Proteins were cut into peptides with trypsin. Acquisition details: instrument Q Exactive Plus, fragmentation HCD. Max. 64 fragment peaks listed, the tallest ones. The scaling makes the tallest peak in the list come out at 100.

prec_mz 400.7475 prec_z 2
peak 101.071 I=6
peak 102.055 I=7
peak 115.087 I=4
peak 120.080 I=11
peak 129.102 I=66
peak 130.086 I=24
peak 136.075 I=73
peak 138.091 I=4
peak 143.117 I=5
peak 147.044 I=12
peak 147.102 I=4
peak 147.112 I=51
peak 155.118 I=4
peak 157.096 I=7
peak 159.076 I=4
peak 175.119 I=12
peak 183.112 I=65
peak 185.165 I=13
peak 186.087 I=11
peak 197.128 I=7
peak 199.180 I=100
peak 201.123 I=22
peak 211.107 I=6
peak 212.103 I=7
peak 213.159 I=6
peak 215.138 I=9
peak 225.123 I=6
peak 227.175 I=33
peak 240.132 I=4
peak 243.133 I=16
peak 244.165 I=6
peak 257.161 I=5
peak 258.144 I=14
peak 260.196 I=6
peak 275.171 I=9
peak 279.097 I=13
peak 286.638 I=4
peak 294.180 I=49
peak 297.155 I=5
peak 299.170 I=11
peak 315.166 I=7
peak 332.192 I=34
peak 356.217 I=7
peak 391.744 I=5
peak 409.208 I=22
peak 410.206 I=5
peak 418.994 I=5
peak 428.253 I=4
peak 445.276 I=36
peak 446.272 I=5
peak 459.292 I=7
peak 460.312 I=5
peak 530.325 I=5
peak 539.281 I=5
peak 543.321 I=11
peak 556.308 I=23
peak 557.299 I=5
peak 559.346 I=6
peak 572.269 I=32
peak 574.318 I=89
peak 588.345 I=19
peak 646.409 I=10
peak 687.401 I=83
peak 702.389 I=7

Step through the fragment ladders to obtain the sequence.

Neutral mass 799.480 Da (precursor m/z 400.7475, 2+).

For the y series, read from the C-terminus and start from water plus a proton (19.018):
y1 147.112: +128.094 = K
y2 275.171: +128.059 = Q
y3 332.192: +57.021 = G
y4 445.276: +113.084 = L/I
y5 574.318: +129.042 = E
y6 687.401: +113.083 = L/I
From the last y ion to the whole peptide (MH+): 113.09 = L/I

b ladder (N-terminus first), start = proton (1.007):
b2 227.175: +226.168 = maybe L/I + L/I
b3 356.217: +129.042 = E

The peptide matched here is ILELGQK; its mass is calculated as 799.480 Da. These steps cannot tell L from I.

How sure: 99%
Fragment annotation: [(147.112, "y1"), (275.171, "y2"), (332.192, "y3"), (445.276, "y4"), (574.318, "y5"), (687.401, "y6"), (227.175, "b2"), (356.217, "b3"), (129.102, "y1-H2O"), (130.086, "y1-NH3"), (257.161, "y2-H2O"), (258.144, "y2-NH3"), (315.166, "y3-NH3"), (428.253, "y4-NH3"), (556.308, "y5-H2O"), (199.180, "a2"), (391.744, "parent-H2O++"), (186.087, "int GQ"), (215.138, "int LE-CO"), (225.123, "int LE-H2O"), (243.133, "int LE"), (299.170, "int LGQ"), (101.071, "Imm-Q"), (102.055, "Imm-E")]